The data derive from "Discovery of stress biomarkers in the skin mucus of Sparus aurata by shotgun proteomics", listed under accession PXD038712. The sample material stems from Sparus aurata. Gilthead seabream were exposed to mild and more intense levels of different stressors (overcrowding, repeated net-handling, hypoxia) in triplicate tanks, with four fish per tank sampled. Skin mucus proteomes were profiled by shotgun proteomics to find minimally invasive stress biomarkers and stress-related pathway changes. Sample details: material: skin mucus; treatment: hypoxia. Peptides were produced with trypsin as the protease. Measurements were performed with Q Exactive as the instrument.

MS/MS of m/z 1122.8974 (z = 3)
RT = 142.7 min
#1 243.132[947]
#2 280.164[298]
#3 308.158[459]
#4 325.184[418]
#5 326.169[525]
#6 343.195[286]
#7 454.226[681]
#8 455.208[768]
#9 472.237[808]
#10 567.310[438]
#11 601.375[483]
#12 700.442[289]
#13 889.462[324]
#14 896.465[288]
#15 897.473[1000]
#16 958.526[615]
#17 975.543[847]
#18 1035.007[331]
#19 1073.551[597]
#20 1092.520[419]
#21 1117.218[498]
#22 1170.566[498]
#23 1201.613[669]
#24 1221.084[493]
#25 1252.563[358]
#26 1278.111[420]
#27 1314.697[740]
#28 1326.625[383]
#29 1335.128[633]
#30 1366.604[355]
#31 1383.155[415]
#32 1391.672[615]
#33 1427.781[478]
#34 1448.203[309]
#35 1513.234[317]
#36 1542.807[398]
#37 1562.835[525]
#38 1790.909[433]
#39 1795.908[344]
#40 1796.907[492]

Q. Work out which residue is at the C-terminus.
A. Lysine [K].

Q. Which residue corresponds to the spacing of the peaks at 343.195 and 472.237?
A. Delta = 129.042; match: glutamate (E) (residue mass 129.043).

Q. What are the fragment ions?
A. 601.375: y5, 700.442: y6 +V, 958.526: y8 +EE, 1073.551: y9 +D, 1201.613: y10 +Q, 1314.697: y11 +L, 1427.781: y12 +I, 1542.807: y13 +D, 1790.909: y15 +TF, 1035.007: y17^2 +YD, 1092.520: y18^2 +D, 1170.566: y20^2 +GV, 1221.084: y21^2 +T, 1278.111: y22^2 +N, 1335.128: y23^2 +N, 1391.672: y24^2 +L, 1448.203: y25^2 +I, 343.195: b3 +QTL, 472.237: b4 +E, 1326.625: y23-NH3^2, 1383.155: y24-NH3^2, 325.184: b3-H2O, 326.169: b3-NH3, 454.226: b4-H2O, 455.208: b4-NH3, 567.310: b5-H2O, 1117.218: precursor-NH3^3, 243.132: LE internal

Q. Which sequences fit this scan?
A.
  QTLEILNNTGVDYDTFDILQDEEVRQGLK, 99%

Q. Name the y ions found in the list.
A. y5, y6, y8, y9, y10, y11, y12, y13, y15, y17, y18, y20, y21, y22, y23, y24 and y25.

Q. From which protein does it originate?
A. Glutaredoxin 3 (GLRX3, A0A671W679), residues 75 to 103.